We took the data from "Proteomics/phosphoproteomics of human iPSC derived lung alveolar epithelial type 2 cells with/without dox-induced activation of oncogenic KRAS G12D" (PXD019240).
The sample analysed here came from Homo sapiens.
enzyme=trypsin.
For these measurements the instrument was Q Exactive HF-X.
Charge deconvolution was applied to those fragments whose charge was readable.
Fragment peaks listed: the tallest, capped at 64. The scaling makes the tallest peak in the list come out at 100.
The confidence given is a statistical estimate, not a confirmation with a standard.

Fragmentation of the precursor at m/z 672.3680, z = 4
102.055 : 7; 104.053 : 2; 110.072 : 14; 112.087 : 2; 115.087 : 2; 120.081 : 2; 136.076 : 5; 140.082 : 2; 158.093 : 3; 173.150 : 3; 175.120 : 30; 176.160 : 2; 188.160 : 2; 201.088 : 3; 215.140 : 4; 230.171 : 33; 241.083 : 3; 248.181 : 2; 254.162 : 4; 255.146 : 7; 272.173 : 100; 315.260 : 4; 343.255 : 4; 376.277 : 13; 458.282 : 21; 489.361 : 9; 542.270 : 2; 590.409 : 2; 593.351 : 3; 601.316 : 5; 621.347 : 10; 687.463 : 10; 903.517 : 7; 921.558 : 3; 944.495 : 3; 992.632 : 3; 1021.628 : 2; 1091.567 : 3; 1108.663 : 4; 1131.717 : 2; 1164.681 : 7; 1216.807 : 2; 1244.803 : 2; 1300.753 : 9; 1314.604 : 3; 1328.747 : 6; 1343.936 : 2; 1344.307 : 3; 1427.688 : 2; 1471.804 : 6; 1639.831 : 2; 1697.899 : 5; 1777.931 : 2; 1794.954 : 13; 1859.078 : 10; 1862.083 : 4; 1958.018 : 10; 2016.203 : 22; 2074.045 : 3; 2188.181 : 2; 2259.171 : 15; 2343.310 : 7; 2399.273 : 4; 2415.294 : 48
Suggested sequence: (tmt)-IDYPPEFHQRPGYLK(tmt)DPR
Estimated probability: 90%
PTMs: a TMT 6/10/11-plex tag on the N-terminus and a TMT 6/10/11-plex tag on K15
Chemical formula: C119[13C]8H190N30[15N]2O32
Share of listed intensity explained: 58%
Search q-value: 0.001
Protein: YTH domain-containing protein 1 (YTHDC1, Q96MU7)
Position in protein: 551-568
Species: Homo sapiens
Residues the ladder does not order: P4-E6, H8-D16
Ion assignments: 272.17 -> y2, 2415.29 -> b16, 230.17 -> tag ion, 175.12 -> y1, 458.28 -> b2, 110.07 -> immonium H, 621.35 -> b3, 255.15 -> y2-NH3, 102.06 -> immonium E, 903.52 -> internal PGYLK(tmt)D, 136.08 -> immonium Y, 343.26 -> b1, 315.26 -> a1, 254.16 -> y2-H2O, 593.35 -> a3, 944.50 -> b6, 158.09 -> y1-NH3, 1091.57 -> b7, 120.08 -> immonium F, 112.09 -> immonium R-NH3